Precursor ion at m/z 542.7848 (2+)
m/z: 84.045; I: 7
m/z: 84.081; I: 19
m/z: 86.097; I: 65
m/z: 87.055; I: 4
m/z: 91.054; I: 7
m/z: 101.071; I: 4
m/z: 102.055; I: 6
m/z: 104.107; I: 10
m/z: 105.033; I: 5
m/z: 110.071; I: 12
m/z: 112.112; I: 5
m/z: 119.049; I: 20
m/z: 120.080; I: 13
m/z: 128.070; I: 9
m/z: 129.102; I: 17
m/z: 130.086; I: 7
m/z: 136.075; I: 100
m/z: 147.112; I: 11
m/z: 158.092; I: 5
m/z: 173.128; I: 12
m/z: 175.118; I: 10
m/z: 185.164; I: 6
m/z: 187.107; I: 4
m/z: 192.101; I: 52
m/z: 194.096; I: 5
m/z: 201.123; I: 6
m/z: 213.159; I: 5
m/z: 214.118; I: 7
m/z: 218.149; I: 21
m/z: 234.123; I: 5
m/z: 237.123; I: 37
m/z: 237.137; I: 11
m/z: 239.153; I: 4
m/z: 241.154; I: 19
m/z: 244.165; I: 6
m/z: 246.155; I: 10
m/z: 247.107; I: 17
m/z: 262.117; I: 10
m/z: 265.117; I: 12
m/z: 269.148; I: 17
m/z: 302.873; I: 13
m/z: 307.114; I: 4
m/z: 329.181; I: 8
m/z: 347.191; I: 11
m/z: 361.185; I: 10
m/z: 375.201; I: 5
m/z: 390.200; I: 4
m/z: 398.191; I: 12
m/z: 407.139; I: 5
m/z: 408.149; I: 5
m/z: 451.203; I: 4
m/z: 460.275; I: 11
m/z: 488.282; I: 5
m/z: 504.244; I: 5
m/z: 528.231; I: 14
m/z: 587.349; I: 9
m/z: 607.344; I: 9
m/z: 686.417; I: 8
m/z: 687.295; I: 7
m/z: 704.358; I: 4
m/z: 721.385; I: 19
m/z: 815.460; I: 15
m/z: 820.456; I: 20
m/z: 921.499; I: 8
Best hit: YTVNFLEAK [high]
PTMs: none | Formula: C51H77N11O15 | Error: -4.6 ppm | Cleavages seen: 8 of 8 | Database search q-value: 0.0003 | Measured neutral mass: 1083.555 Da | Residues the ladder does not order: none
Explained peaks: imm E-H2O 84.045, imm K-NH3 84.081, imm L/I 86.097, imm N 87.055, imm E 102.055, imm F 120.080, y1-H2O 129.102, y1-NH3 130.086, imm Y 136.075, y1 147.112, y2-NH3 201.123, VN internal 214.118, y2 218.149, NF-CO internal 234.123, a2 237.123, b2-H2O 247.107, NF internal 262.117, b2 265.117, y3-H2O 329.181, y3 347.191, VNF internal 361.185, NFL internal 375.201, FLE internal 390.200, y4 460.275, NFLE internal 504.244, y5 607.344, y6-NH3 704.358, y6 721.385, y7 820.456, y8 921.499

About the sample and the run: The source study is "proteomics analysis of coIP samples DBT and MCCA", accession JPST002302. The material is from Mus musculus. Experimental condition: treatment: anti-DBT antibody pull-down. Protein cleavage by trypsin. Mass spectrometer: Q Exactive. Fragmentation method: HCD.